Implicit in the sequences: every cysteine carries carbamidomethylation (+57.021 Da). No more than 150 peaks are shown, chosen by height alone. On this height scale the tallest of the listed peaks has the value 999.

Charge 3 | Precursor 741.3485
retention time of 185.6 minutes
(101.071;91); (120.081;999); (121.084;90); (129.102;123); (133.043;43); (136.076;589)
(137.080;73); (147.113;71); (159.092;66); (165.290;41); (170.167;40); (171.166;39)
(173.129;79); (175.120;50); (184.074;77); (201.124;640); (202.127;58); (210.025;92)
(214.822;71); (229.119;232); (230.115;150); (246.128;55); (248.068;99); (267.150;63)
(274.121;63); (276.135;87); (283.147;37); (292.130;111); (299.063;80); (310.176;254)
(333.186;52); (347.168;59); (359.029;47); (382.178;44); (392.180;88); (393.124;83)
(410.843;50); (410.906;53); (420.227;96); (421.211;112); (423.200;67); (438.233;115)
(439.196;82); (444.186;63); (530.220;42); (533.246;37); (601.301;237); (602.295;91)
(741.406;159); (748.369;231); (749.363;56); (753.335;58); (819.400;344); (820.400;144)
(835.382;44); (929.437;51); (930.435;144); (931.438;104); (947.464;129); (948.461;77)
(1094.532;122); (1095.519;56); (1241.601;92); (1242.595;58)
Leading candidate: DLYSCLTQFFQAFYQYK, confident, 99%
Formula: C106H144N22O29S
Mass error: +2.1 ppm
Explained intensity: 78%
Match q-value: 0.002
Source protein: Carboxypeptidase (DPMN_057838, A0A9D4C0Z6)
Protein positions: 180-196
Observed mass: 2221.024 Da
Order not fixed by the main ion series: D1-L2, S4-Q8
Interpreted peaks: 101.071 [immonium Q]; 120.081 [immonium F]; 121.084 [immonium F isotope]; 129.102 [y1-H2O]; 133.043 [immonium C(cam)]; 136.076 [immonium Y]; 137.080 [immonium Y isotope]; 147.113 [y1]; 201.124 [a2]; 202.127 [a2 isotope]; 229.119 [b2]; 230.115 [internal TQ]; 246.128 [internal CL-CO]; 248.068 [internal SC]; 274.121 [internal CL]; 276.135 [internal QF]; 292.130 [internal YQ]; 310.176 [y2]; 382.178 [internal AFY]; 392.180 [b3]; 420.227 [y3-H2O]; 421.211 [y3-NH3]; 423.200 [internal QFF]; 438.233 [y3]; 439.196 [internal FYQ]; 601.301 [y4]; 748.369 [y5]; 819.400 [y6]; 820.400 [y6 isotope]; 930.435 [y7-NH3]; 931.438 [y7-NH3 isotope]; 947.464 [y7]; 948.461 [y7 isotope]; 1094.532 [y8]; 1241.601 [y9]; 1242.595 [y9 isotope]

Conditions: Taxon: Dreissena rostriformis bugensis. The sample: material: digestive gland. The proteins were cleaved with trypsin. Mass spectrometer: Q Exactive HF-X.